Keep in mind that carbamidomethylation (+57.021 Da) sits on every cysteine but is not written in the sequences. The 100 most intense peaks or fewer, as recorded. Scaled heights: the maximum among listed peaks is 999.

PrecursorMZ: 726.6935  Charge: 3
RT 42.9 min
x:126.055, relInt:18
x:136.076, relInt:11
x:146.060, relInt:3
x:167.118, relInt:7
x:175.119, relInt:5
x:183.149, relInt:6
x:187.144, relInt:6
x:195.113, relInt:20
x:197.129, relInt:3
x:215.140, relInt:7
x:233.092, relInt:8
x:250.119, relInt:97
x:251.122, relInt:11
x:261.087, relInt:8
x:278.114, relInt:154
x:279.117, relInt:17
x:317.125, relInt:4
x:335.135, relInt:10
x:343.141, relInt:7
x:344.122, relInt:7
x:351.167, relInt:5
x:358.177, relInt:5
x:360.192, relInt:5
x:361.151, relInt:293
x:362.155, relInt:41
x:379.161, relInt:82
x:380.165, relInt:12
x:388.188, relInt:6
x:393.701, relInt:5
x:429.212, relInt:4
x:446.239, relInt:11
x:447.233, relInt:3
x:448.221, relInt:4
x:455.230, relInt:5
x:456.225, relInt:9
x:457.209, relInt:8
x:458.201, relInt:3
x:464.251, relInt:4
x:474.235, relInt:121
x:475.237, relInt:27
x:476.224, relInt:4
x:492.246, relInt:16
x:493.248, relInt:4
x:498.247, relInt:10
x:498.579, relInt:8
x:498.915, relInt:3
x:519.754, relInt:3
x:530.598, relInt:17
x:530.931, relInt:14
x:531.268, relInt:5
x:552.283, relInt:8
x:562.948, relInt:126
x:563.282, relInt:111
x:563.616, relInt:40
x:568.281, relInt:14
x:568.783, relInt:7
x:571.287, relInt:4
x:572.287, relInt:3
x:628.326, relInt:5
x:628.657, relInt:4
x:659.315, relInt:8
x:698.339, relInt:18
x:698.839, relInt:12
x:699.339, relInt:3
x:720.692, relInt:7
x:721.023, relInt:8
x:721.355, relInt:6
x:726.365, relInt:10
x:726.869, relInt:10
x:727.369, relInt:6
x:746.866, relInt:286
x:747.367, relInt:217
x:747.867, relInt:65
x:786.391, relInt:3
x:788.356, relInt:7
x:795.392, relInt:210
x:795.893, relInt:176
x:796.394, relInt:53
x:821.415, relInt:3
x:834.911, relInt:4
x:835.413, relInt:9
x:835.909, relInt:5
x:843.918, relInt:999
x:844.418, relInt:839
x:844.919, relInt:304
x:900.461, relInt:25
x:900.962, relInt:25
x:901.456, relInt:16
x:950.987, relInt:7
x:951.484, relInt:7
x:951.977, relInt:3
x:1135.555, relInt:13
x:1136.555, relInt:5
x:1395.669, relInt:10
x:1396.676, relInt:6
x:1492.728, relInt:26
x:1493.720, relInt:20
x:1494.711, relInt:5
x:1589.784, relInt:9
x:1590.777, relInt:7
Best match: NYTLPPPPYPHLESSYFR 90%
Monoisotopic mass: 2177.0582 Da
Matched intensity: 90%
Precursor neutral mass: 2177.059 Da
Order taken from the database: N1-Y2, P8-Y9, H11-L12, S14-F17
Peak assignments:
- imm(Y), 136.076
- PP-CO internal, 167.118
- y1, 175.119
- TL-CO internal, 187.144
- PP internal, 195.113
- TL-H2O internal, 197.129
- TL internal, 215.140
- a2, 250.119
- a2 M+1, 251.122
- b2-NH3, 261.087
- b2, 278.114
- b2 M+1, 279.117
- a3, 351.167
- PPY internal, 358.177
- b3-H2O, 361.151
- b3-H2O M+1, 362.155
- b3, 379.161
- b3 M+1, 380.165
- PPPY internal, 455.230
- a4, 464.251
- b4-H2O, 474.235
- b4-H2O M+1, 475.237
- b4, 492.246
- b4 M+1, 493.248
- y8^2+, 519.754
- PPPPY internal, 552.283
- y9^2+, 568.281
- y9^2+ M+1, 568.783
- b5-H2O, 571.287
- b5-H2O M+1, 572.287
- y5, 659.315
- y11^2+, 698.339
- y11^2+ M+1, 698.839
- y11^2+ M+2, 699.339
- precursor-H2O^3+, 720.692
- precursor-H2O^3+ M+1, 721.023
- precursor-H2O^3+ M+2, 721.355
- y12^2+, 746.866
- y12^2+ M+1, 747.367
- y12^2+ M+2, 747.867
- y13-H2O^2+, 786.391
- y6, 788.356
- y13^2+, 795.392
- y13^2+ M+1, 795.893
- y13^2+ M+2, 796.394
- y14-H2O^2+, 834.911
- y14-NH3^2+, 835.413
- y14-NH3^2+ M+1, 835.909
- y14^2+, 843.918
- y14^2+ M+1, 844.418
- y14^2+ M+2, 844.919
- y15^2+, 900.461
- y15^2+ M+1, 900.962
- y15^2+ M+2, 901.456
- y16^2+, 950.987
- y16^2+ M+1, 951.484
- y16^2+ M+2, 951.977
- y9, 1135.555
- y9 M+1, 1136.555
- y11, 1395.669
- y11 M+1, 1396.676
- y12, 1492.728
- y12 M+1, 1493.720
- y12 M+2, 1494.711
- y13, 1589.784
- y13 M+1, 1590.777

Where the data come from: Sample details: run type: standard. Fragmentation method: HCD. Source: synthetic peptides.